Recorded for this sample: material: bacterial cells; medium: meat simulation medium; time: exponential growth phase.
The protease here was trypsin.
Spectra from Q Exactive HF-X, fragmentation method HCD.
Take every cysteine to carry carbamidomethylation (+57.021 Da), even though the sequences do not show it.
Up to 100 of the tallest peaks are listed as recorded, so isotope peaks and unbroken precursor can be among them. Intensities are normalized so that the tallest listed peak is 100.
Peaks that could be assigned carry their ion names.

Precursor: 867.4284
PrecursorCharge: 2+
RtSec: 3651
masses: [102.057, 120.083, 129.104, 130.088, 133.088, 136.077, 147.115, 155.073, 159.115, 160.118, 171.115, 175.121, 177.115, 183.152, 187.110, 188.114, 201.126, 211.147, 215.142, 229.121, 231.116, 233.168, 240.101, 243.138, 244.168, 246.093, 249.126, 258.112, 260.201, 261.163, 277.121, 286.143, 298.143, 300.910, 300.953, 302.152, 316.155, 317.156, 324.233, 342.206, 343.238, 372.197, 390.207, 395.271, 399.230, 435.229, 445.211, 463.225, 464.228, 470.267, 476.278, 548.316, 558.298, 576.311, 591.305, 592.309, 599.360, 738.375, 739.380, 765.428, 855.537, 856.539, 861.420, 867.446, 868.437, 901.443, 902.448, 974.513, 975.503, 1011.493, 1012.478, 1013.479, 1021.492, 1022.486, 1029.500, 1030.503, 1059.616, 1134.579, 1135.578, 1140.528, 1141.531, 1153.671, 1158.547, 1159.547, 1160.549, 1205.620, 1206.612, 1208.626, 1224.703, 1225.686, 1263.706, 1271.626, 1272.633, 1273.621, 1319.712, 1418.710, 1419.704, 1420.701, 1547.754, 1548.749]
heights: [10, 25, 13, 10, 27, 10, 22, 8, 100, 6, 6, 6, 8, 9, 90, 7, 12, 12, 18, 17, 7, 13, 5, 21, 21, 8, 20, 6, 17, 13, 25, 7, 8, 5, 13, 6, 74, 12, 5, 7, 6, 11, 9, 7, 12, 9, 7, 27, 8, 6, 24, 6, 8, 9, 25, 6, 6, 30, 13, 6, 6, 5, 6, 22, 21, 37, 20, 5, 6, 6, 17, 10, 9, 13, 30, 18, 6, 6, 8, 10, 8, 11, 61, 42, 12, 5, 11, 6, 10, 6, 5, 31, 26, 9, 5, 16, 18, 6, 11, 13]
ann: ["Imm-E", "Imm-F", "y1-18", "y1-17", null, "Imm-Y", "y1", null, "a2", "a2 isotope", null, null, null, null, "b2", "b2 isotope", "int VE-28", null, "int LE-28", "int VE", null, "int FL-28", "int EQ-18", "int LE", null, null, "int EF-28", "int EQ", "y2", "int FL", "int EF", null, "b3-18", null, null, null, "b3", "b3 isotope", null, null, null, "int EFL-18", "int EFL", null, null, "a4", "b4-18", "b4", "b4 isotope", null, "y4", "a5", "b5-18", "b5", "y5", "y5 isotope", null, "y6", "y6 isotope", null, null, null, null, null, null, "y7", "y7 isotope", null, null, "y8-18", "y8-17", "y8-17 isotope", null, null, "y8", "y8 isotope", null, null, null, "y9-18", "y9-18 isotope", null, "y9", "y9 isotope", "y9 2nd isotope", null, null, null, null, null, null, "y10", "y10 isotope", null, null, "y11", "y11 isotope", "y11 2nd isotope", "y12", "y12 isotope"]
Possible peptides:
* SVEFLEQYFDSEIK [99%]
Modified residues: none
Formula: C80H116N16O27
Theoretical neutral mass: 1732.8196 Da
Cleavages seen: 11 of 13
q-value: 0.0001
Protein match: inorganic diphosphatase (RAK27_06330, A0AAW9JSL2)
Position in protein: 93-106
Neutral mass: 1732.842 Da
Probable second peptide in the scan: GFPLLAIADSSAENVTK (2+, m/z 866.97): b3 302.152, b6 599.360, y10 1021.492, y11 1134.579, y12 1205.620